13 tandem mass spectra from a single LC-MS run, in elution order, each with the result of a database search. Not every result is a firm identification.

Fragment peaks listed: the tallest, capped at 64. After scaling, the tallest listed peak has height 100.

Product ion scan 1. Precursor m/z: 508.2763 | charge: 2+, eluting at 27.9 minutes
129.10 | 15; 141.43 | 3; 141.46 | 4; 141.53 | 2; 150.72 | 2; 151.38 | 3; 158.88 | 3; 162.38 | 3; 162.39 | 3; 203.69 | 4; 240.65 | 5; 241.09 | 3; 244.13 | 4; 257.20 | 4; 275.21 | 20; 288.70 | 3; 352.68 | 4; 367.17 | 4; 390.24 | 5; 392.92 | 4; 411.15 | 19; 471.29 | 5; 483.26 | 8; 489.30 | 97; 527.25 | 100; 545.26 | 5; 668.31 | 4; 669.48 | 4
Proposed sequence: unidentified
Precursor neutral mass: 1014.538 Da

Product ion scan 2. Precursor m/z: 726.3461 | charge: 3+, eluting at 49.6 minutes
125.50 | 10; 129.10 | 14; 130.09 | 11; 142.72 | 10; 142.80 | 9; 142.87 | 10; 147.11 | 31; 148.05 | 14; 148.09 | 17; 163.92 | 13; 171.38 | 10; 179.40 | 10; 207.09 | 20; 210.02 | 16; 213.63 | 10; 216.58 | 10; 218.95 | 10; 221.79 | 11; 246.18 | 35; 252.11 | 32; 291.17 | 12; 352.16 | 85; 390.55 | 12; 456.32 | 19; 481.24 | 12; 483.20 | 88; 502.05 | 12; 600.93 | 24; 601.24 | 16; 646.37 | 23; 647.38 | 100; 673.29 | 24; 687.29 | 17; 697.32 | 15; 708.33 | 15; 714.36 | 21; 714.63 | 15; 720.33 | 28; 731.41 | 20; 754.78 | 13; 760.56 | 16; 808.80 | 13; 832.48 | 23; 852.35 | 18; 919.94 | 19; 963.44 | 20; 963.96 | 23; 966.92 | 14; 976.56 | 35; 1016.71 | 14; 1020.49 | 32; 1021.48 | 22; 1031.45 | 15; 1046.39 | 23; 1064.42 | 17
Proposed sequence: unknown
Precursor neutral mass: 2176.016 Da

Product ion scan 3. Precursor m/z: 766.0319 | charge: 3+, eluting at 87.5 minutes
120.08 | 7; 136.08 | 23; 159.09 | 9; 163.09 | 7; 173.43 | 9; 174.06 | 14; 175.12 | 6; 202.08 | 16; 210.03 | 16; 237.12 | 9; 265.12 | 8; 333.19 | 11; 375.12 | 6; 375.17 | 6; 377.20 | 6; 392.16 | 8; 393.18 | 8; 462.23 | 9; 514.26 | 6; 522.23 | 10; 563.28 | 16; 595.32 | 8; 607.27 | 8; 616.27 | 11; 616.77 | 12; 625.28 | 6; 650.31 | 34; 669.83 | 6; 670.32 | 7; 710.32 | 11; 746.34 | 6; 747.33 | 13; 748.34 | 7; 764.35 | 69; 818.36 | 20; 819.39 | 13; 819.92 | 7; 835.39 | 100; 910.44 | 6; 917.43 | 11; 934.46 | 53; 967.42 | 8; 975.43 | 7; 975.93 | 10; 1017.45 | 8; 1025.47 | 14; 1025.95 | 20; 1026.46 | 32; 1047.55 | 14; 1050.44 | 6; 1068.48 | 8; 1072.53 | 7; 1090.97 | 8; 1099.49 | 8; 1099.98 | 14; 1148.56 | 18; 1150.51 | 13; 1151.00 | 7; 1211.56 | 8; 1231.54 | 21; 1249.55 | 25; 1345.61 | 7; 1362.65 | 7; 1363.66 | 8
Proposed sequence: YTQVW[+31.9898]SHDVTIVANSTEASR (likely, 70%)
Precursor neutral mass: 2295.074 Da
Assignments: immonium Y at 136.08, immonium W at 159.09, y1 at 175.12, internal NS at 202.08, a2 at 237.12, b2 at 265.12, y3 at 333.19, b3-18 at 375.17, b3 at 393.18, y4 at 462.23, y5 at 563.28, b10-18^2 at 616.27, b10-17^2 at 616.77, b10^2 at 625.28, y6 at 650.31, b5 at 710.32, y7-18 at 746.34, y7-17 at 747.33, y7 at 764.35, y8-17 at 818.36, y8 at 835.39, y9-17 at 917.43, y9 at 934.46, y10 at 1047.55, b10-18 at 1231.54, b10 at 1249.55, b11-17 at 1345.61, b11 at 1362.65, b11 13C at 1363.66

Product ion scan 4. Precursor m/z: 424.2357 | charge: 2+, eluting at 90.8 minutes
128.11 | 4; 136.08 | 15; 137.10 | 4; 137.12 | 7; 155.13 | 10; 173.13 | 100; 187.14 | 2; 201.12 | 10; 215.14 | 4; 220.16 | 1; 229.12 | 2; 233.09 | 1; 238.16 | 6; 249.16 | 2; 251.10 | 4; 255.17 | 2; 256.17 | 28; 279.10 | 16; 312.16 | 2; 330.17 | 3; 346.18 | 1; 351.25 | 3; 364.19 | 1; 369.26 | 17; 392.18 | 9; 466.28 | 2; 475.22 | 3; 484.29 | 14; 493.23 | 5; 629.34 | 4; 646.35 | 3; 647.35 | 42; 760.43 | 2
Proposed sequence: SLYDLTK[+8.0142] (near certain, 99%)
Modified residues: a heavy SILAC label on K7
Bond coverage: 6 of 6
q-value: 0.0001
Precursor neutral mass: 846.457 Da
Assignments: immonium Y at 136.08, y1-18 at 137.12, y1 at 155.13, a2 at 173.13, internal LT-28 at 187.14, b2 at 201.12, internal LT at 215.14, internal DL at 229.12, y2-18 at 238.16, internal YD-28 at 251.10, y2 at 256.17, internal YD at 279.10, internal DLT-18 at 312.16, internal DLT at 330.17, b3-18 at 346.18, y3-18 at 351.25, b3 at 364.19, y3 at 369.26, internal LYD at 392.18, y4-18 at 466.28, y4 at 484.29, internal YDLT at 493.23, y5-18 at 629.34, y5 at 647.35, y6 at 760.43

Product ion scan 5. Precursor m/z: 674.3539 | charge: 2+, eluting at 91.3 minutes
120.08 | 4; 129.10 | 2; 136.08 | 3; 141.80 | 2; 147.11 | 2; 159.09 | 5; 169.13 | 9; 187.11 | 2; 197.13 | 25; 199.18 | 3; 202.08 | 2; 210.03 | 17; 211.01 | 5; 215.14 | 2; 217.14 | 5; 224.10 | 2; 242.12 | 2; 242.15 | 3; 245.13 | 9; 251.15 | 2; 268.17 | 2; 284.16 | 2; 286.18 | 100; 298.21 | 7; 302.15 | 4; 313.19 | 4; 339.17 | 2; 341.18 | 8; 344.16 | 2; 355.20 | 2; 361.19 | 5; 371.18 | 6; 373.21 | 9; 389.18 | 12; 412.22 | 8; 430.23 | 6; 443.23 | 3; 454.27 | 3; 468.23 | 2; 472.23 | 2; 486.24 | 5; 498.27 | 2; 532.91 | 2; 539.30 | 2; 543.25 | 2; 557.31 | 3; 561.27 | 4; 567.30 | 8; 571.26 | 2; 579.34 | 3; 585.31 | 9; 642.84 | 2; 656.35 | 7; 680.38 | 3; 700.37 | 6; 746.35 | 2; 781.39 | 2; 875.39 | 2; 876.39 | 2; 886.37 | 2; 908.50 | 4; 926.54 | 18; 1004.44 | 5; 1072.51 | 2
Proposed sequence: not identified
Precursor neutral mass: 1346.693 Da

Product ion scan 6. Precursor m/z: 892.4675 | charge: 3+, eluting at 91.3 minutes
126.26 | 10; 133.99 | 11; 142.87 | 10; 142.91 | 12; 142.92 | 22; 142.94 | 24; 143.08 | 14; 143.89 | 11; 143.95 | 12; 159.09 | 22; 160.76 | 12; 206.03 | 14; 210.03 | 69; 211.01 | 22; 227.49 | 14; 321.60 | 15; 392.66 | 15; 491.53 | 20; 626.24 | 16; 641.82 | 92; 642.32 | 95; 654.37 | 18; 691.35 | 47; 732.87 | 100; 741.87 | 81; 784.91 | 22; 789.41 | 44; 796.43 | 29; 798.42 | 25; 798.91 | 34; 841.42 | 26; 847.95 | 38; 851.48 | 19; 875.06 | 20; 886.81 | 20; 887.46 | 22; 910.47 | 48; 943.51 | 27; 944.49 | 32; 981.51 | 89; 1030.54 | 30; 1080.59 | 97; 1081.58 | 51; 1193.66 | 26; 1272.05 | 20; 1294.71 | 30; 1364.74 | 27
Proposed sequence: VR[+10.0083]YTQVWSHDVTIVANSTEASR[+10.0083]K[+8.0142] (very likely, 90%)
Modified residues: a heavy SILAC label on R2, a heavy SILAC label on R22 and a heavy SILAC label on K23
Bond coverage: 9 of 22
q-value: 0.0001
Precursor neutral mass: 2674.381 Da
Assignments: immonium W at 159.09, b10^2 at 641.82, b10^2 13C at 642.32, b11^2 at 691.35, b12-18^2 at 732.87, b12^2 at 741.87, b13-18^2 at 789.41, y7 at 796.43, b13^2 at 798.42, b14^2 at 847.95, precursor-17^3 at 886.81, y8 at 910.47, b7 at 943.51, y9 at 981.51, b8 at 1030.54, y10 at 1080.59, y11 at 1193.66, y12 at 1294.71

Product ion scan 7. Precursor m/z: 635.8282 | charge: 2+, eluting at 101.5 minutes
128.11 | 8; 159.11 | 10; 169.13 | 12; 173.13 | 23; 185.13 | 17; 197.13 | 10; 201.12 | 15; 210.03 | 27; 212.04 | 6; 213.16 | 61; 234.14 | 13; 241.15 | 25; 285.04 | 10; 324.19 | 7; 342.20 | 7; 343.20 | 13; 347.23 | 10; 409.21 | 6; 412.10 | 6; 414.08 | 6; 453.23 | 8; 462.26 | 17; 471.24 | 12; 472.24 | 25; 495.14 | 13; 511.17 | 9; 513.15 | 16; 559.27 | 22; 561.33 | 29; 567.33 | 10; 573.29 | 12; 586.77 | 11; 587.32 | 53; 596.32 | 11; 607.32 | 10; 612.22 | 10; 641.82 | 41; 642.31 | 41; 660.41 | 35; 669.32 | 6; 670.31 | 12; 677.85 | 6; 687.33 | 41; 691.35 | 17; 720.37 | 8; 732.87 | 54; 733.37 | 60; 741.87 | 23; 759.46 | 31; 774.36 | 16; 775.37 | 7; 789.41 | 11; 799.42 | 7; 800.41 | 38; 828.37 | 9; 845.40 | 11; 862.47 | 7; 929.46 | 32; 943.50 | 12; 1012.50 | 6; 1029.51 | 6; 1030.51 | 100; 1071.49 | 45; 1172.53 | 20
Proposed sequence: VLEAPSTTEASR[+10.0083] (likely, 75%); VIEEIPQAEDK (long shot, 10%)
Precursor neutral mass: 1269.642 Da
Assignments for the first candidate: y1 at 185.13, b2 at 213.16, b3-18 at 324.19, b3 at 342.20, y3 at 343.20, y4 at 472.24, y5 at 573.29, b8 at 799.42, y9 at 929.46

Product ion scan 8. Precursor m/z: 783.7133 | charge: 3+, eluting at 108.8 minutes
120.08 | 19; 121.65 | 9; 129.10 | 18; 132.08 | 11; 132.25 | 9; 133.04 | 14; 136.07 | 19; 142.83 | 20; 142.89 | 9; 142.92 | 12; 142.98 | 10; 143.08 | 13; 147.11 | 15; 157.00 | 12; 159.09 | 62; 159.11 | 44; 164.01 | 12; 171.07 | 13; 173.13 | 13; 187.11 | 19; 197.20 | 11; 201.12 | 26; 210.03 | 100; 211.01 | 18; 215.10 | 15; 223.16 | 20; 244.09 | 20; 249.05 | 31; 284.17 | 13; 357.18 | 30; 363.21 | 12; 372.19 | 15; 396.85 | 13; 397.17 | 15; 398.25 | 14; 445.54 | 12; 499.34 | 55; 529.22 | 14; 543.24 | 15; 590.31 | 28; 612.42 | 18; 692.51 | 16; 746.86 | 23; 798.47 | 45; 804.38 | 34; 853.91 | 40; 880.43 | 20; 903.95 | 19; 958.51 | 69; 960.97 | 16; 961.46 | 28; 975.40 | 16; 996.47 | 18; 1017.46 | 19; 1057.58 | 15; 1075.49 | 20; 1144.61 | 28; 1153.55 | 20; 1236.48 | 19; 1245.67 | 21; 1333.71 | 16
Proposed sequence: LDQADVVDC[+57.0215]STSVC[+57.0215]GELPKVR at M+1 (near certain, 99%)
Modified residues: carbamidomethylation on C9 and carbamidomethylation on C14
Bond coverage: 13 of 20
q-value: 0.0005
Precursor neutral mass: 2348.118 Da (M+1 peak)
Assignments: immonium C(cam) at 133.04, a2 at 201.12, b3 at 357.18, y4 at 499.34, b5 at 543.24, y5 at 612.42, y13^2 at 746.86, y7 at 798.47, y14^2 at 804.38, y15^2 at 853.91, y8 at 958.51, y17^2 at 960.97, y18^2 at 996.47, y9 at 1057.58, y10 at 1144.61, y11 at 1245.67

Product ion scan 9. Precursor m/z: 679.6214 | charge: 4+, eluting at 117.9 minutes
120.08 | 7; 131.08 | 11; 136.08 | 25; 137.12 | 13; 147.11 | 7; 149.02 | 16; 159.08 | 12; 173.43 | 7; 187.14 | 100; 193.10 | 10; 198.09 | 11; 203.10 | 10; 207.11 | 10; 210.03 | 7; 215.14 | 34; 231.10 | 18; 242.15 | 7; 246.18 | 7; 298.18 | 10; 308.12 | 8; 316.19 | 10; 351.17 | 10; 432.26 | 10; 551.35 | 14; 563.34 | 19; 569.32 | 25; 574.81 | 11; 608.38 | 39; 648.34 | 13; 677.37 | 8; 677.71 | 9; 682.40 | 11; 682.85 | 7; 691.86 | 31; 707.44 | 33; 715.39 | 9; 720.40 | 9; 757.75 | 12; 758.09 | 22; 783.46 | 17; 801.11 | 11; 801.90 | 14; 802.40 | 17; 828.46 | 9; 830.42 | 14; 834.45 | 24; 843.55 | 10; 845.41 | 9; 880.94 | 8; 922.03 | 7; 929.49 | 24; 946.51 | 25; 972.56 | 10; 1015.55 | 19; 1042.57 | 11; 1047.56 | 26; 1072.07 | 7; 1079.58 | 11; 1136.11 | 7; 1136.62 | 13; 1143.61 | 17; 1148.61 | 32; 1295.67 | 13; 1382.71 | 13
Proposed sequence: TLTEIQSTADR[+10.0083]QIFEEK[+8.0142]VGPLVGR[+10.0083] (very likely, 90%)
Modified residues: a heavy SILAC label on R11, a heavy SILAC label on K17 and a heavy SILAC label on R24
Bond coverage: 10 of 23
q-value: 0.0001
Precursor neutral mass: 2714.456 Da
Assignments: immonium F at 120.08, a2 at 187.14, b2 at 215.14, y2 at 242.15, b3-18 at 298.18, b3 at 316.19, y5 at 551.35, y6 at 608.38, y18^3 at 677.37, y7 at 707.44, y20^3 at 757.75, y20^3 13C at 758.09, y22^3 at 834.45, y8 at 843.55, y18^2 at 1015.55, y19^2 at 1079.58, y20^2 at 1136.11, y20^2 13C at 1136.62

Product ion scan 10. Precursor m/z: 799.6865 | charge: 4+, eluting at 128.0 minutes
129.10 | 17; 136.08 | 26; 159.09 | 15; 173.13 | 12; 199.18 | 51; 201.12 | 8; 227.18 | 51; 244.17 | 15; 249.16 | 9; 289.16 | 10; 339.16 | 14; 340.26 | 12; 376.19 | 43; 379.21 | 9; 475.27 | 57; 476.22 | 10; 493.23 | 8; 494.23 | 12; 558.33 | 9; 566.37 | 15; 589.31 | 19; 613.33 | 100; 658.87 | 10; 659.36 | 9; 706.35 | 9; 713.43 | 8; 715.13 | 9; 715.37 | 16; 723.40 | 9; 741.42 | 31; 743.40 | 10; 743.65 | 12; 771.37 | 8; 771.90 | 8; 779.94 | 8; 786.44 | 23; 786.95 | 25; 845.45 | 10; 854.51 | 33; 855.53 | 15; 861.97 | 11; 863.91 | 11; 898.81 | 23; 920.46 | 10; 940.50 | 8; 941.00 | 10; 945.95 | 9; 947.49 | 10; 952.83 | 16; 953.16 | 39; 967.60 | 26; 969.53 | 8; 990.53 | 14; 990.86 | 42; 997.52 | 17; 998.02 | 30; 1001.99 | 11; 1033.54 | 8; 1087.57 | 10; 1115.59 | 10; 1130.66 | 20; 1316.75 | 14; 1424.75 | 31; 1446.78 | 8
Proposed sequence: WLLQSLRDQQRHSLGTGFESANILLSPK at M+1 (long shot, 35%)
Precursor neutral mass: 3194.717 Da (M+1 peak)
Assignments: y1-18 at 129.10, immonium W at 159.09, y2 at 244.17, a6 at 713.43, b6 at 741.42, y8 at 855.53, b11 at 1424.75

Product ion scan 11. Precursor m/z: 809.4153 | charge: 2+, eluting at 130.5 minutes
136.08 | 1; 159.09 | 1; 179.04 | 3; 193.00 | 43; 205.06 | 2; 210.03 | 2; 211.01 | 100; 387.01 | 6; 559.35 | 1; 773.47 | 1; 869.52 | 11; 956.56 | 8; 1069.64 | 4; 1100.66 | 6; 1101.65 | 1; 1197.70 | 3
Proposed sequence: M[+15.9949]GSEGALSPGGVASLLR (very likely, 90%)
Modified residues: oxidation on M1
Bond coverage: 6 of 16
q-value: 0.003
Precursor neutral mass: 1616.816 Da
Assignments: b2 at 205.06, y5 at 559.35, y9 at 869.52, y10 at 956.56, y11 at 1069.64, y13 at 1197.70

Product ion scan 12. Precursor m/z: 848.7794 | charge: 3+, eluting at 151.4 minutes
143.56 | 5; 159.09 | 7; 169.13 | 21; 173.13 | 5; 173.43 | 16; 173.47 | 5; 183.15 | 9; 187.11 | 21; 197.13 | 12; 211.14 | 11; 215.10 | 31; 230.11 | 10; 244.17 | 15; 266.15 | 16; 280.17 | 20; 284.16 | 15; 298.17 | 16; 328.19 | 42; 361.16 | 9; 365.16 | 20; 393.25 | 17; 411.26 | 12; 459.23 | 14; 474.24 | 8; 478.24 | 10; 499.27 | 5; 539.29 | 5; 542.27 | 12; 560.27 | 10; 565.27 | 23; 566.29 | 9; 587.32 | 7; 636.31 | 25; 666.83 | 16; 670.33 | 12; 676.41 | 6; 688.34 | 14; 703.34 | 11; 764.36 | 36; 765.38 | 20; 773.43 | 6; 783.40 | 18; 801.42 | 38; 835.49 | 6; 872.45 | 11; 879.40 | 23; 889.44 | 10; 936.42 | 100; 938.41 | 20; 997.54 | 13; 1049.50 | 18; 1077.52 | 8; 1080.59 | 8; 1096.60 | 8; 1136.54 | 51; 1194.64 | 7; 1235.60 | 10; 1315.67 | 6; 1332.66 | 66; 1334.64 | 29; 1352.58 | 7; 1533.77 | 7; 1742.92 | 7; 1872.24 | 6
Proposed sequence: GVLM[+15.9949]TQSPLSLPVRLGDQASISCR (very likely, 85%)
Modified residues: oxidation on M4
Bond coverage: 9 of 23
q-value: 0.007
Precursor neutral mass: 2543.316 Da
Assignments: internal SPL-18 at 280.17, internal SPL at 298.17, y3 at 365.16, internal PLSL at 411.26, y4 at 478.24, y5 at 565.27, y6 at 636.31, y7 at 764.36, y15^2 at 801.42, y8 at 879.40, y9 at 936.42, y10 at 1049.50

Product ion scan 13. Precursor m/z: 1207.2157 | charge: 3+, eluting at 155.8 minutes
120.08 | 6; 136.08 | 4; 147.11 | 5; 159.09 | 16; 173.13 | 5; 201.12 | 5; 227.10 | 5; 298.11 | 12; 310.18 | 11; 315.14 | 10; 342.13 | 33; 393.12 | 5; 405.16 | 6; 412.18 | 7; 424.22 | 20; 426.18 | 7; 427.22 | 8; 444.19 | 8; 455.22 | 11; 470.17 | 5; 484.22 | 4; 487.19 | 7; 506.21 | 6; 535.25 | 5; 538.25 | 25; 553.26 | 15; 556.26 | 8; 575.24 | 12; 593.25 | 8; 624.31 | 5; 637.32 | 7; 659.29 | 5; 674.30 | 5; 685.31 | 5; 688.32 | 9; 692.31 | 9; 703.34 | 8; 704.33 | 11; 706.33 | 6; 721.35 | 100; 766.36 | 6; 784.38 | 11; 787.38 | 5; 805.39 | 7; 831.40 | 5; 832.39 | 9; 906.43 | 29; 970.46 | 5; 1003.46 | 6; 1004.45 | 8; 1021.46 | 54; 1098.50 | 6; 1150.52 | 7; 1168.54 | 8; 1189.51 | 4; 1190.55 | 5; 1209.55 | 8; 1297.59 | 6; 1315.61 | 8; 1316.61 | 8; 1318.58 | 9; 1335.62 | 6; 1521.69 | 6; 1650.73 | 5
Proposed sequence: VSLTC[+57.0215]MITDFFPEDITVEWQWN[+0.9840]GQPAENYK (near certain, 98%)
Modified residues: carbamidomethylation on C5 and deamidation on N22
Bond coverage: 15 of 29
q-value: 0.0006
Precursor neutral mass: 3618.625 Da
Assignments: immonium F at 120.08, immonium Y at 136.08, y1 at 147.11, immonium W at 159.09, internal SL-28 at 173.13, internal SL at 201.12, internal PE at 227.10, y2 at 310.18, internal WQ at 315.14, internal PED at 342.13, internal C[+57.0215]MI at 405.16, internal PAEN at 412.18, y3 at 424.22, internal EWQ-18 at 426.18, internal EWQ at 444.19, internal PEDI at 455.22, internal QWN[+0.9840]G at 487.19, internal LTC[+57.0215]M at 506.21, y4-18 at 535.25, y4 at 553.26, internal PEDIT at 556.26, y5 at 624.31, y11-18^2 at 659.29, b6-18 at 674.30, b6 at 692.31, y6-18 at 703.34, y6-17 at 704.33, y6 at 721.35, b7-18 at 787.38, b7 at 805.39, y7-18 at 831.40, y7-17 at 832.39, b8 at 906.43, b9-18 at 1003.46, y9-17 at 1004.45, b9 at 1021.46, b10-18 at 1150.52, b10 at 1168.54, y10-18 at 1189.51, b11-18 at 1297.59, b11 at 1315.61, b11 13C at 1316.61, y11-17 at 1318.58, y11 at 1335.62, y12 at 1521.69, y13 at 1650.73

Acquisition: The digestion used trypsin. For these measurements the instrument was Orbitrap Fusion and fragmentation was done by HCD.